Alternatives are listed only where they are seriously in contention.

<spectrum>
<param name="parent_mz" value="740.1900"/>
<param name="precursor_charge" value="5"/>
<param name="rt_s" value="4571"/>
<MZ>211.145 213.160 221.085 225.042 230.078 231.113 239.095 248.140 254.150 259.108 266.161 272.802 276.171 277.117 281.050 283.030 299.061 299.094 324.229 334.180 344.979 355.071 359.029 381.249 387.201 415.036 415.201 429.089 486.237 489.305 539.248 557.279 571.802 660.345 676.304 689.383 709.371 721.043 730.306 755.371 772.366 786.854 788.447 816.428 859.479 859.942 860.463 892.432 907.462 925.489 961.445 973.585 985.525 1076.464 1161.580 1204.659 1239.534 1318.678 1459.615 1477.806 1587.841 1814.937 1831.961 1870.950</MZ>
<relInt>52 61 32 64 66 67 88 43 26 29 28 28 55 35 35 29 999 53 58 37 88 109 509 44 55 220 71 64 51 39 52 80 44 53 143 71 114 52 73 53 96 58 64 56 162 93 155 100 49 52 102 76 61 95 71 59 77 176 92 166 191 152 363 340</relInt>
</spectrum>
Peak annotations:
y(11)+: 1318.678
y(12)++: 709.371
y(14)+: 1587.841
y(16)++: 907.462
y(17)+: 1870.950
y(18)++: 985.525
b(2)+: 213.160
b(4)+: 489.305
Best hit: VLYLGAASGTSVSHVADVVGPEGLVYAVEFSHRPGR
Conf.: weak, 60%
Not ruled out: another sequence or form (weak, 40%)
Precursor neutral mass: 3695.914 Da
Probably mixed in: QFGVAASEFKIPILGYYDGEVHKYDN [z=4] - y(4)+ 539.248, y(5)+ 676.304, y(9)+ 1076.464, y(10)+ 1239.534, y(12)+ 1459.615

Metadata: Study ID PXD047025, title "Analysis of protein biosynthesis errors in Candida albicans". Species of origin: Candida albicans. Experimental condition: strain: T0; genotype: wild type; material: cells; medium: YPD; time: exponential phase (OD 1.0-1.5). The proteins were cleaved with trypsin. Mass spectrometer: Q Exactive.